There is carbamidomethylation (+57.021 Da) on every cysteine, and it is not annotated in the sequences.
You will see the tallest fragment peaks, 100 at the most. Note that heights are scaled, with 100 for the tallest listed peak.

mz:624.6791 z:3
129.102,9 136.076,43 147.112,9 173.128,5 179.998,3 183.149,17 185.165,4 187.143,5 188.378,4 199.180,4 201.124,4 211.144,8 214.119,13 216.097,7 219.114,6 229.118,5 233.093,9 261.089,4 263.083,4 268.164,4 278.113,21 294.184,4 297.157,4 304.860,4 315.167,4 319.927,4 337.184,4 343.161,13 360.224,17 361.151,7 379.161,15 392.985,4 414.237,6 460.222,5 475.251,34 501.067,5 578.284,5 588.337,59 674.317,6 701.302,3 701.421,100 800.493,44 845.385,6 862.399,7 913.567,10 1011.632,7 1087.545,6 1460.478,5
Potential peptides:
* YNTVGGVNGPLVILDNVK (99%)
PTMs: none
Formula: C84H138N22O26
Error: +0.1 ppm
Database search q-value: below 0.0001
Organism: Sordaria macrospora
Ions assigned: 147.112 (y1); 360.224 (y3); 475.251 (y4); 588.337 (y5); 701.421 (y6); 800.493 (y7); 913.567 (y8); 278.113 (b2); 379.161 (b3); 862.399 (b9); 129.102 (y1-H2O); 261.089 (b2-NH3); 361.151 (b3-H2O); 460.222 (b4-H2O); 674.317 (b7-NH3); 845.385 (b9-NH3); 173.128 (int. TV-CO); 183.149 (int. PL-CO); 201.124 (int. TV); 211.144 (int. PL); 214.119 (int. VN); 216.097 (int. NT); 229.118 (int. LD); 268.164 (int. GPL); 297.157 (int. NTV-H2O); 315.167 (int. NTV); 343.161 (int. LDN); 136.076 (immonium Y)

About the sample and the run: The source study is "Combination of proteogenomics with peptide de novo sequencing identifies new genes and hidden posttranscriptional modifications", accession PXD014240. The sample is from Sordaria macrospora. Experimental condition: strain: R19027 (wild type); genotype: wild type; genome: PRJNA391581; material: mycelium; time: 7 days; medium: BMM liquid medium; method: trypsin digestion, pH 8. Digestion was done with trypsin.